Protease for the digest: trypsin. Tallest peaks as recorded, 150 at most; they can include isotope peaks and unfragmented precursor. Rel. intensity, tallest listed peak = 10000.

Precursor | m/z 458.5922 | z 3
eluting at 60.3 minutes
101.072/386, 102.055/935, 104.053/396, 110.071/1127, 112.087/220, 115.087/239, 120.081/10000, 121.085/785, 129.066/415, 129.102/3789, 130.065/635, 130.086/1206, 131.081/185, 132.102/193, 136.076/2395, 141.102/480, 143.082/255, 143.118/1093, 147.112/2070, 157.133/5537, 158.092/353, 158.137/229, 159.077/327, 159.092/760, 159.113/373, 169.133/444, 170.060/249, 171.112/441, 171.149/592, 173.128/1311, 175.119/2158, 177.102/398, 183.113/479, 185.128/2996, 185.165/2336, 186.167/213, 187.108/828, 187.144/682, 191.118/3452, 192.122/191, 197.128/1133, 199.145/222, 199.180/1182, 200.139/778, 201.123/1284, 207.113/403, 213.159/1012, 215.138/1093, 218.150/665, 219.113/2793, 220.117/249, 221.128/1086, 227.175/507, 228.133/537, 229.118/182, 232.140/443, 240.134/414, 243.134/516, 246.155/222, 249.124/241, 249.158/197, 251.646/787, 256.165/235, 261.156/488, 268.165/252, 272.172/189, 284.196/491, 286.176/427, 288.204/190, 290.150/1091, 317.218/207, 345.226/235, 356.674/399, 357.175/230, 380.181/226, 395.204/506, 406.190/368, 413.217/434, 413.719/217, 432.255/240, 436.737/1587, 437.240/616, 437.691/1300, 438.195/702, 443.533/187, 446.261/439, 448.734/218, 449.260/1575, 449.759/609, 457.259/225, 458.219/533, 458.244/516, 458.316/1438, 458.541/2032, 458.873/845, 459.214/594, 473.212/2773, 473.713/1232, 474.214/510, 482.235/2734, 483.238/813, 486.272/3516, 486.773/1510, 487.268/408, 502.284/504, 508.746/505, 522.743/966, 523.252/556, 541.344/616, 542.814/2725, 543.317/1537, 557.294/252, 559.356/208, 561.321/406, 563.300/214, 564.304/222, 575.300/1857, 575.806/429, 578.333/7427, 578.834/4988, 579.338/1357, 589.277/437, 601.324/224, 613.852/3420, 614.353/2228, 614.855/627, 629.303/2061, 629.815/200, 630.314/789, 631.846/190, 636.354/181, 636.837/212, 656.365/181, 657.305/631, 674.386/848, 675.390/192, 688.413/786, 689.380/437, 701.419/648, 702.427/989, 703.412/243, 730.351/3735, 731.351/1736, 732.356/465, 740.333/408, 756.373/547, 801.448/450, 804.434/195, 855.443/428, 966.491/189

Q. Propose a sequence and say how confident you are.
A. FAALVVVGDRNGR, 99%

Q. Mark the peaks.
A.
y1+ 175.119
y2+ 232.140
y4+ 502.284
y4++ 251.646
y8++ 436.737
y9++ 486.272
y10++ 542.814
y11++ 578.333
y12++ 613.852
b2+ 219.113
b3+ 290.150
y1-NH3+ 158.092
y4-NH3++ 243.134
y6-NH3+ 657.305
y7-NH3+ 756.373
y8-NH3+ 855.443
a2+ 191.118
AAL internal 256.165
ALV internal 284.196
imm. R-NH3 112.087
imm. F 120.081
imm. F isotope 121.085
a2+ isotope 192.122
b2+ isotope 220.117
y8++ isotope 437.240
y9++ isotope 486.773
y10++ isotope 543.317
y11++ isotope 578.834
y11++ 2nd isotope 579.338
y12++ isotope 614.353
y12++ 2nd isotope 614.855

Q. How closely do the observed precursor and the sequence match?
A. Using the theoretical m/z of 458.5931, one obtains an error of -2.0 ppm.

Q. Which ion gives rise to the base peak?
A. m/z: 120.081 | Ion: imm. F | Description: the immonium ion of phenylalanine

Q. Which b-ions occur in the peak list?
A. b2 and b3.

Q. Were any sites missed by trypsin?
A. Yes: after R10 (1 in all).